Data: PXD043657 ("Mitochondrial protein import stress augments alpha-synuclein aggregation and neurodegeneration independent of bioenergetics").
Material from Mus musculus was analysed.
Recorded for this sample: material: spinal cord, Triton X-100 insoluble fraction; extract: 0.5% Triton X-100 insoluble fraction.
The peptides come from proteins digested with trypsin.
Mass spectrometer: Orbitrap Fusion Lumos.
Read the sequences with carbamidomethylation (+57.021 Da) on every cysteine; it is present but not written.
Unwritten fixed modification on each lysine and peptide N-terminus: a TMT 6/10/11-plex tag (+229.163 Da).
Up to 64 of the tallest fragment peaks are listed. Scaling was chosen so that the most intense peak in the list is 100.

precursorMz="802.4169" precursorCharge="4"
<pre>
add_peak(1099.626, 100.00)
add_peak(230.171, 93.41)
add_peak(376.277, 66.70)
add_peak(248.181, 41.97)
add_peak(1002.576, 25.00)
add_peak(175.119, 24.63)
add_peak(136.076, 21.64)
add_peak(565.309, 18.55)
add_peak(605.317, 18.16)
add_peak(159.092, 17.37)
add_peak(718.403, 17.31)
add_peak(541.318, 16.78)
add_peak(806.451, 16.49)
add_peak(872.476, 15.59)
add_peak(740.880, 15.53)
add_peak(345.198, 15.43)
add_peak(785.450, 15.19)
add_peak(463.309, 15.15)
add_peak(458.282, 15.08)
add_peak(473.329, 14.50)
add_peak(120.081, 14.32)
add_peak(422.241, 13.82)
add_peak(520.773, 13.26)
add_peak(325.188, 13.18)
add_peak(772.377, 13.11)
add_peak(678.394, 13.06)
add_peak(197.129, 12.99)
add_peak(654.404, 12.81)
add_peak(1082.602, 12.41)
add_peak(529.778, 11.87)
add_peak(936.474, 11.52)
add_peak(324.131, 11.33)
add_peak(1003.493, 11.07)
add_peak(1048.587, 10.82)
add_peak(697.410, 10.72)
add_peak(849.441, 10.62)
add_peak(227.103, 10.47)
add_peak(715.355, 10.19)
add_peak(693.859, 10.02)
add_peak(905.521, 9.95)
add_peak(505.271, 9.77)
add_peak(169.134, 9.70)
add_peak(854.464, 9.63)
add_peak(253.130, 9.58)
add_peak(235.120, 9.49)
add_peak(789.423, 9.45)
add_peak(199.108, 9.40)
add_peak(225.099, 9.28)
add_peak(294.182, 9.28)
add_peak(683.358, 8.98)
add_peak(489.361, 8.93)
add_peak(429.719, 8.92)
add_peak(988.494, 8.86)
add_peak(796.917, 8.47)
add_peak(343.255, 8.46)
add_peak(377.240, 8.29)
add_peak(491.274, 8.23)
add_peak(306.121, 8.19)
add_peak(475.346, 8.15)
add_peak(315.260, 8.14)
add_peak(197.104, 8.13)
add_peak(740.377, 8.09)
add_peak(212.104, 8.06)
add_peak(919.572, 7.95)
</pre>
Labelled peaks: [(1099.63, "y9"), (230.17, "whole tag"), (1002.58, "y8"), (175.12, "y1"), (136.08, "immonium Y"), (565.31, "y4"), (605.32, "b3"), (718.40, "b4"), (541.32, "b3-CH4SO"), (806.45, "y6"), (872.48, "b6-CH4SO"), (345.20, "b1"), (458.28, "b2"), (422.24, "PPVQ internal"), (325.19, "PVQ internal"), (772.38, "b11++"), (678.39, "y5"), (654.40, "b4-CH4SO"), (1082.60, "y9-NH3"), (936.47, "b6"), (324.13, "HAD internal"), (849.44, "b5"), (715.36, "b10++"), (905.52, "y7"), (789.42, "y6-NH3"), (294.18, "PPV internal")]
Leading candidate: DLM(ox)LMSHLQDNIQHADPPVQILYNR
ID confidence: very high
Could also be: none
Modifications: oxidation on M3
Formula: C137[13C]4H225N38[15N]O42S2
Calculated mass: 3205.6215 Da
Precursor mass error: +5.3 ppm
Intensity explained: 53%
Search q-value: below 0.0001
From protein: Eukaryotic translation initiation factor 3 subunit C (Eif3c, Q8R1B4)
Taxon: Mus musculus
Observed mass: 3205.638 Da